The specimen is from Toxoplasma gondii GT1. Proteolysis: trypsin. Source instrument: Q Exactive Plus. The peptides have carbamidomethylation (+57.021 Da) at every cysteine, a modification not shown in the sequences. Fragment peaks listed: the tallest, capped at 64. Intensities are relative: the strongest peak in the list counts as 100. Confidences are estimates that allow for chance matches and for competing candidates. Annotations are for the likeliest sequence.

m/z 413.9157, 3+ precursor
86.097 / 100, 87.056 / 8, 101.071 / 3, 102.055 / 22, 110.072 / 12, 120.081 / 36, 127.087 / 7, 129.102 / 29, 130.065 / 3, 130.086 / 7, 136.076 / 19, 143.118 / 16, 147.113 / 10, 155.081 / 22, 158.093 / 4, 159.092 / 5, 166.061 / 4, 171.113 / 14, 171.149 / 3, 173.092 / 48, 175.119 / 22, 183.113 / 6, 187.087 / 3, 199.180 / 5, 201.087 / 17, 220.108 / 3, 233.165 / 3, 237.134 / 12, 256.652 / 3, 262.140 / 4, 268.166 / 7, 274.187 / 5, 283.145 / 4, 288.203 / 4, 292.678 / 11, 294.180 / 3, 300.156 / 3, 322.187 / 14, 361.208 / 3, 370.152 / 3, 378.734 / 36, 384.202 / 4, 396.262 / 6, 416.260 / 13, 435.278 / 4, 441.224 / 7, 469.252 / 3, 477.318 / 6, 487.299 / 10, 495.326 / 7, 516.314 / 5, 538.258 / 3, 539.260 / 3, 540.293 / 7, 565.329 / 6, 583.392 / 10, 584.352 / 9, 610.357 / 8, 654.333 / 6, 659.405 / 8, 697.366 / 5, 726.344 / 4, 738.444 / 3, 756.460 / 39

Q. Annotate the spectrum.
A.
| m/z | ion |
|---|---|
| 147.113 | y1 +K |
| 262.140 | y2 +D |
| 361.208 | y3 +V |
| 659.405 | y6 +GIK |
| 756.460 | y7 +P |
| 378.734 | y7++ |
| 435.278 | y8++ +I |
| 201.087 | b2 +AE |
| 129.102 | y1-H2O |
| 130.086 | y1-NH3 |
| 738.444 | y7-H2O |
| 173.092 | a2 |
| 268.166 | int. IPG |
| 300.156 | int. EGI |
| 396.262 | int. PGIK |
| 495.326 | int. PGIKV |
| 610.357 | int. PGIKVD |
| 86.097 | imm. L/I |
| 102.055 | imm. E |

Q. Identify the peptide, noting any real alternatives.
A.
* AEGIIPGIKVDK (confidence 99%)

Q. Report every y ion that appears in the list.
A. y1, y2, y3, y6, y7 and y8.

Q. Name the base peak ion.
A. Peak m/z 86.097 -> imm. L/I: the immonium ion of leucine or isoleucine.

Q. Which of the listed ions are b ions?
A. b2.

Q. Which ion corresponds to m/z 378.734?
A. You are looking at y7++ at m/z 378.734, which corresponds to the last 7 residues (PGIKVDK), charge 2+.